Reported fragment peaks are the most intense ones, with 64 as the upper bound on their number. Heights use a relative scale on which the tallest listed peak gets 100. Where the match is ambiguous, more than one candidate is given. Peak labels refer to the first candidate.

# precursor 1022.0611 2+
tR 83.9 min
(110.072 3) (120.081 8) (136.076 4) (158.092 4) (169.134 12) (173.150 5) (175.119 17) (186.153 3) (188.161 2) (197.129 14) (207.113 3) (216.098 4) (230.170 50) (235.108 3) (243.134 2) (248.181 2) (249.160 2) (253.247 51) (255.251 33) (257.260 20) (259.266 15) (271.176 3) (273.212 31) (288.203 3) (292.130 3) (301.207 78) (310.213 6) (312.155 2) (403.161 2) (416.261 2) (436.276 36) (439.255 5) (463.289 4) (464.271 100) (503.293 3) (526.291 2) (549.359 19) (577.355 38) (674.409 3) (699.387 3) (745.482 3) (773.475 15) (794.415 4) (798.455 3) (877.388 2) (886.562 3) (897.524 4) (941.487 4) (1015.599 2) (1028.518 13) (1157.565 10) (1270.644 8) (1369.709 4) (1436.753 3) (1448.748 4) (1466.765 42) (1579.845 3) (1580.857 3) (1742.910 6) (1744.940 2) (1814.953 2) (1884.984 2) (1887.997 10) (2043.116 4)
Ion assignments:
immonium F	120.081
immonium Y	136.076
y1-NH3	158.092
int PV-CO	169.134
y1	175.119
int PV	197.129
int SF-CO	207.113
int SQ	216.098
tag ion	230.170
int SF	235.108
int IE	243.134
y2-NH3	271.176
a1	273.212
y2	288.203
int SFG	292.130
b1	301.207
int LPV	310.213
y3	416.261
a2	436.276
int PVIE	439.255
b2	464.271
y4	503.293
int PVIES	526.291
a3	549.359
b3	577.355
b4	674.409
a5	745.482
b5	773.475
y7	794.415
b6	886.562
y8	941.487
b7	1015.599
y9	1028.518
y10	1157.565
y11	1270.644
y12	1369.709
y13-H2O	1448.748
y13	1466.765
y14	1579.845
y14 isotope	1580.857
y15	1742.910
precursor	2043.116
Peptide candidates: {"[TMT6plex]-AYLPVIESFGFSSQLR": "99%"}
Monoisotopic mass: 2042.1040 Da
Precursor mass error: +1.8 ppm
Matched intensity: 77%
Order not shown by the fragments: G10-S12

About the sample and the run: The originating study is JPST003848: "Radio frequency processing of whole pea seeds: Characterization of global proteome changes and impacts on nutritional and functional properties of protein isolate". The sample comes from Lathyrus oleraceus subsp. oleraceus. Recorded for this sample: material: seed protein isolate. Digestion enzyme: trypsin. Spectra were acquired on Q Exactive.